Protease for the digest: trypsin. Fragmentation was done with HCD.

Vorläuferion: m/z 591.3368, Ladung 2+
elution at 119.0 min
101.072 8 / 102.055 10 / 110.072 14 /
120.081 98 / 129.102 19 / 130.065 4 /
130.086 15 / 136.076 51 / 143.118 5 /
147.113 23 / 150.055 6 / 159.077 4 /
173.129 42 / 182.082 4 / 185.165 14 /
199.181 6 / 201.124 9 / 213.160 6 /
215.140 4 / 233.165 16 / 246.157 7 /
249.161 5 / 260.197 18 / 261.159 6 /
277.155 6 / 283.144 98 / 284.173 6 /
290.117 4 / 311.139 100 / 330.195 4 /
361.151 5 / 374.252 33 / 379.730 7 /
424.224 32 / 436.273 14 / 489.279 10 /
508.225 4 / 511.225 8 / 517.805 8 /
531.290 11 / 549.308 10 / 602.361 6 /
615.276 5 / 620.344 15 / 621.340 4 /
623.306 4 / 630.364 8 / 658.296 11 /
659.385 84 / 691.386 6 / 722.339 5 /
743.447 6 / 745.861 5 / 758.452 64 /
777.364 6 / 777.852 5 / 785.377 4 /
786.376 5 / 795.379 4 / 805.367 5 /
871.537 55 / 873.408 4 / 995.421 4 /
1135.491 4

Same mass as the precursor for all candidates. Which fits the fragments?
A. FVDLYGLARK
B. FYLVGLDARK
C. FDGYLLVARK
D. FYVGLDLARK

Option B. b and y ions matched: 3 for A, 13 for B, 3 for C and 7 for D.

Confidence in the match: secure, 99%
Marked peaks:
147.113	y1 +K
374.252	y3 +AR
489.279	y4 +D
602.361	y5 +L
659.385	y6 +G
330.195	y6++
758.452	y7 +V
379.730	y7++
871.537	y8 +L
436.273	y8++
517.805	y9++ +Y
311.139	b2 +FY
424.224	b3 +L
129.102	y1-H2O
130.086	y1-NH3
283.144	a2
185.165	LV-CO internal
213.160	LV internal
249.161	YL-CO internal
277.155	YL internal
120.081	immonium F
136.076	immonium Y